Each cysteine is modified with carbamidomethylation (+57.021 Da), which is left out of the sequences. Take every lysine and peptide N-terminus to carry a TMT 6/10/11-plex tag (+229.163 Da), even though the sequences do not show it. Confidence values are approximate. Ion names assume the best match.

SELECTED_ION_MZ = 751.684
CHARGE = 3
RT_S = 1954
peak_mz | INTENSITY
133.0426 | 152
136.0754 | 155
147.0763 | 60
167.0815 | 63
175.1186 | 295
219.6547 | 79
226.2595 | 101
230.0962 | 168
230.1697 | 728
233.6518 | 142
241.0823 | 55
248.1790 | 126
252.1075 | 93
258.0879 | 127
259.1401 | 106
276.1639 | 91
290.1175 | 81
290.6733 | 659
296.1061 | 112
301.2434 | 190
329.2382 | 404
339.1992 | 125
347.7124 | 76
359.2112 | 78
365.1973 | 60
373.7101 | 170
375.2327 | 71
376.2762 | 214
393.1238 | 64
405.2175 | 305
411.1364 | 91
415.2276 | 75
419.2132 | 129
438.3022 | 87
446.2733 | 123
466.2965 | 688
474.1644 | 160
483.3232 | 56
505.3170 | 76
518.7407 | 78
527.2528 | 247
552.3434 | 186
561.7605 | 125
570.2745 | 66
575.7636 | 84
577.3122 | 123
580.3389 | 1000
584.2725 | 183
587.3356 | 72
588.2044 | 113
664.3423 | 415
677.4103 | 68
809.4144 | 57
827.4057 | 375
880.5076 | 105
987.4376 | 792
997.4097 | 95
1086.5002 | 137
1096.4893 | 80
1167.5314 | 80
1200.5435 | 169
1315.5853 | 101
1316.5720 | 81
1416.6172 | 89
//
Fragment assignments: 580.34 [b3] | 987.44 [y8] | 230.17 [whole tag] | 466.30 [b2] | 290.67 [b3^2+] | 664.34 [y6] | 329.24 [b1] | 827.41 [y7] | 175.12 [y1] | 527.25 [b7^2+] | 301.24 [a1] | 552.34 [a3] | 584.27 [b8^2+] | 1200.54 [y10] | 230.10 [int. PC-28] | 474.16 [int. PCTD] | 136.08 [imm. Y] | 133.04 [imm. C(cam)] | 233.65 [b2^2+] | 1086.50 [y9] | 419.21 [b5^2+] | 258.09 [int. PC] | 339.20 [b4^2+] | 577.31 [y5] | 446.27 [y4] | 588.20 [int. PCTDN] | 259.14 [y2-17] | 1315.59 [y11] | 252.11 [int. HN] | 276.16 [y2] | 1416.62 [y12] | 438.30 [a2] | 575.76 [b8-17^2+] | 290.12 [int. SMA] | 1167.53 [b8] | 518.74 [b7-17^2+] | 375.23 [y3]
Assignment: VHNPCTDNVCYSMAVTR (prob. 99%)
Molecular formula: C90[13C]4H150N27[15N]O30S3 | Backbone bonds with an ion: 16 of 16 | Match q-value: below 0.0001 | Organism: Homo sapiens

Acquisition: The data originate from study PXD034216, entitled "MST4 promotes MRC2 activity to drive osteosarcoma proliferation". The analysed material came from Homo sapiens. The sample: strain: SaOS-2; material: osteosarcoma cells; tmt mix: MST4 overexpression and empty vector control, three replicates each. Protease for the digest: trypsin. Spectra were recorded on Orbitrap Fusion using HCD fragmentation.